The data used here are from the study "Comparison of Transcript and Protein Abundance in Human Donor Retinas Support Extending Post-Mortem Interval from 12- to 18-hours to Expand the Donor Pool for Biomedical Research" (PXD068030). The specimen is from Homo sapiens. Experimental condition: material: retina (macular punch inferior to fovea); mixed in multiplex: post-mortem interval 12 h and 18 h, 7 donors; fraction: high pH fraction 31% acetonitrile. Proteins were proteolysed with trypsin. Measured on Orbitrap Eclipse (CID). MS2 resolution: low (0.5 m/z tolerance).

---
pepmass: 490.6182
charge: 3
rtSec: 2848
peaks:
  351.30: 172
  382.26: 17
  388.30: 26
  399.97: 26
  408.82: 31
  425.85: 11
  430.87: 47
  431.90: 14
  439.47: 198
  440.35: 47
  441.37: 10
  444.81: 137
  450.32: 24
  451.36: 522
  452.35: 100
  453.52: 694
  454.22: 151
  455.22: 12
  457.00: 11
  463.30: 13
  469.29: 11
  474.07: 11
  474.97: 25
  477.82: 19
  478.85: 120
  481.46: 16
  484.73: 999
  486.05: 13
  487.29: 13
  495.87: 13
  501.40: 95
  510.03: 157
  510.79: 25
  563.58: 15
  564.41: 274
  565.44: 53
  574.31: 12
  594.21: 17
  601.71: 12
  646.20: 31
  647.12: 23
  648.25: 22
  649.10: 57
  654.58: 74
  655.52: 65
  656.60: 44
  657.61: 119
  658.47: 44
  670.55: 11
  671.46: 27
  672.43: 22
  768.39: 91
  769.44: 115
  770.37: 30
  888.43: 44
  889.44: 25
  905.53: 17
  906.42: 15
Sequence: (tmtpro)-MEGFHIK(tmtpro) 80%; another sequence or form 20%
Neutral mass: 1468.833 Da
What each peak is:
  451.36 y1
  564.41 y2
  351.30 y3++
  453.52 y5++
  769.44 b4
  454.22 b5++
  501.40 b6-H2O++
  444.81 b5-H2O++ or y5-NH3++
  484.73 precursor-H2O+++
  452.35 y1 isotope
  770.37 b4 isotope